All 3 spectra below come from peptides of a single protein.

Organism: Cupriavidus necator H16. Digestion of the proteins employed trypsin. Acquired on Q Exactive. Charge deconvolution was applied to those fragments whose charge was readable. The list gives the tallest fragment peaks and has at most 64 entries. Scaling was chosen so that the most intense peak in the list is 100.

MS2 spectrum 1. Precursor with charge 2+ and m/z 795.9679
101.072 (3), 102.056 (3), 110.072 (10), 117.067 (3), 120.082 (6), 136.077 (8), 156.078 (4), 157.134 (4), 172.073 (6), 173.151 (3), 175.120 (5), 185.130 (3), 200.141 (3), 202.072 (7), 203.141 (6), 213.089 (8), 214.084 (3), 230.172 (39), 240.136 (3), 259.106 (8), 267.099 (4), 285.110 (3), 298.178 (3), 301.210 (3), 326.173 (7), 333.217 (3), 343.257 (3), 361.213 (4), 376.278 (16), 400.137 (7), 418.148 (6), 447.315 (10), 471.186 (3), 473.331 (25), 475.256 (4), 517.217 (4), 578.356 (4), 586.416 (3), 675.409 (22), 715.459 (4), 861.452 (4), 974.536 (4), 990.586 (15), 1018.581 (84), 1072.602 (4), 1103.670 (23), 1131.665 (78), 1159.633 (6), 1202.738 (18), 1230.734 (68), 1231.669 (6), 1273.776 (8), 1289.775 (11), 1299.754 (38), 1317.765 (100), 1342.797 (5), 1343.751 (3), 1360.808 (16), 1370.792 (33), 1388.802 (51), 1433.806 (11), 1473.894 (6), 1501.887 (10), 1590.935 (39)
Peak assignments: y2+ +IA (203.141), b1+ +[TMT6plex]-M (361.213), b2+ +N (475.256), b5+ +K[TMT6plex]GE (1018.581), b6+ +L (1131.665), b7+ +V (1230.734), b8+ +S (1317.765), b9+ +A (1388.802), b10+ +I (1501.887), y2-H2O+ (185.130), b8-H2O+ (1299.754), b9-H2O+ (1370.792), a1+ (333.217), a5+ (990.586), a6+ (1103.670), a7+ (1202.738), a8+ (1289.775), a9+ (1360.808), a10+ (1473.894), parent+ (1590.935), imm E (102.056), tag ion (230.172)
Interpretation: [TMT6plex]-MNK[TMT6plex]GELVSAIA
Chance of being right: 99%

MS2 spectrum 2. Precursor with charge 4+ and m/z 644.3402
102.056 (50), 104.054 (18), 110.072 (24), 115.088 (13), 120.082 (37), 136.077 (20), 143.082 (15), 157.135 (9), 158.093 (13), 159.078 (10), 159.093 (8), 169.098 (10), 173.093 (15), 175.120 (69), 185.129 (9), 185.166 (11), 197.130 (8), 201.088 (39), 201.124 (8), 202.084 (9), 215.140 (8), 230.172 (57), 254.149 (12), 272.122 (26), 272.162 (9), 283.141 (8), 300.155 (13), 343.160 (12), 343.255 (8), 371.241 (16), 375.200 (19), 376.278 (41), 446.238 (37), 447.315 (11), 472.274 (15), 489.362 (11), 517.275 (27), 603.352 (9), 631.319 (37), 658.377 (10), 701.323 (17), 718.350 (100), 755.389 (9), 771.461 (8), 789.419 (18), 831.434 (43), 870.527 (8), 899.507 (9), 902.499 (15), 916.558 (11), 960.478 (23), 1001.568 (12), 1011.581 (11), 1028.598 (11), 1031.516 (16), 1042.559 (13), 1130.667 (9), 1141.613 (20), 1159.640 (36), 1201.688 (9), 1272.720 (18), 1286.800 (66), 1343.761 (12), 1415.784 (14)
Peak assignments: y1+ +R (175.120), y3+ +AE (375.200), y4+ +A (446.238), y5+ +A (517.275), y6+ +N (631.319), y7+ +S (718.350), y8+ +L (831.434), y9+ +E (960.478), y10+ +A (1031.516), b3+ +MNK[TMT6plex] (603.352), b5+ +GE (789.419), b6+ +L (902.499), b7+ +V (1001.568), b9+ +SA (1159.640), b10+ +I (1272.720), b11+ +A (1343.761), y1-NH3+ (158.093), y7-NH3+ (701.323), AA-CO internal (115.088), AA internal (143.082), AI-CO internal (157.135), SA internal (159.078), AE-CO internal (173.093), AI internal (185.129), AE internal (201.088), LS internal (201.124), SN internal (202.084), SAI-H2O internal (254.149), SAI internal (272.162), GEL internal (300.155), AAEA internal (343.160), NK[TMT6plex]GE internal (658.377), imm E (102.056), imm M (104.054), tag ion (230.172)
Interpretation: MNK[TMT6plex]GELVSAIAAEAELSNAAAER
Chance of being right: 99%

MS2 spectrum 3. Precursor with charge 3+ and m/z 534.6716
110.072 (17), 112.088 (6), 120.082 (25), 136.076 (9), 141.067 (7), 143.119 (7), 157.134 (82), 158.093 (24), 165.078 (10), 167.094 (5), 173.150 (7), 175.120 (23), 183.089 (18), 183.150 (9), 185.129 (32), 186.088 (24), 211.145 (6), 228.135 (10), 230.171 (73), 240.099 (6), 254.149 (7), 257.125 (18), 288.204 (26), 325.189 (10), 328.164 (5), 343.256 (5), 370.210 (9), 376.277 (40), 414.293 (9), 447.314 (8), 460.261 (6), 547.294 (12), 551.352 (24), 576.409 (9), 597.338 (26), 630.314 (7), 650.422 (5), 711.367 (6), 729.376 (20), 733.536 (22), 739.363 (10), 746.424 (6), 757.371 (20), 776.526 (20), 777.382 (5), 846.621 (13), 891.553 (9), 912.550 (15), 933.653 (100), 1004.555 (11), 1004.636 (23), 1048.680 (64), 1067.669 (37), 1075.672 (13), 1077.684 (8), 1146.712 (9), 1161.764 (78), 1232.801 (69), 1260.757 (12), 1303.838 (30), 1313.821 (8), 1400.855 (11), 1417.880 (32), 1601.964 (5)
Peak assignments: y1+ +K[TMT6plex] (376.277), y2+ +K[TMT6plex] (733.536), y3+ +I (846.621), y4+ +S (933.653), y5+ +D (1048.680), y6+ +L (1161.764), y7+ +A (1232.801), y8+ +A (1303.838), y9+ +N (1417.880), b2+ +AL (185.129), b4+ +NA (370.210), y9-NH3+ (1400.855), b8-NH3+ (739.363), a2+ (157.134), NA-CO internal (158.093), NA internal (186.088), LN internal (228.135), NAA internal (257.125), tag ion (230.171)
Interpretation: ALNAALDSIK[TMT6plex]K[TMT6plex]
Chance of being right: 99%

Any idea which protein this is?
DNA-binding protein HU family (hupB3, Q0K1U9).

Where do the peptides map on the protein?
MNKGELVSAIA (1-11), MNKGELVSAIAAEAELSNAAAER (1-23), ALNAALDSIKK (24-34).

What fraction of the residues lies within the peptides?
The protein has 93 residues and they cover 34 of them (37%).